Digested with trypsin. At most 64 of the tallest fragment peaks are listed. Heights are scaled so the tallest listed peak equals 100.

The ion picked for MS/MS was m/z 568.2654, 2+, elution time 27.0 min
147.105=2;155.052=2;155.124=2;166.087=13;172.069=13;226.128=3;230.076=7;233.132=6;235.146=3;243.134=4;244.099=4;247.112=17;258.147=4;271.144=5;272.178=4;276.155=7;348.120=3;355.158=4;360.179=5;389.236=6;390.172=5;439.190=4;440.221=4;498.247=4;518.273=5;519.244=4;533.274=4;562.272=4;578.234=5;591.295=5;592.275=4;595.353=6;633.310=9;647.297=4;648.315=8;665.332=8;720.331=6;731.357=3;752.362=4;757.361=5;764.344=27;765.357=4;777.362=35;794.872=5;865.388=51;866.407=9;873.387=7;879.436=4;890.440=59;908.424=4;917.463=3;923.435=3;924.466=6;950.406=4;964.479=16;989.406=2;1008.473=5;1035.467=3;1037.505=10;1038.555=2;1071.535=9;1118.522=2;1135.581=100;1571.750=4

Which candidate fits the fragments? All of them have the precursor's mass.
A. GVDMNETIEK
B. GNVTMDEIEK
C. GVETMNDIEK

Pick B, GNVTMDEIEK. The b and y ion matches total 3 for A, 10 for B and 3 for C.

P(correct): 0.99
Fragment ions: y2 276.155 | y3 389.236 | y4 518.273 | y5 633.310 | y6 764.344 | y7 865.388 | y8 964.479 | b2 172.069 | b3 271.144 | b9 989.406 | y2-H2O 258.147 | b4-NH3 355.158 | a3 243.134 | int TMD 348.120 | y6 M+1 765.357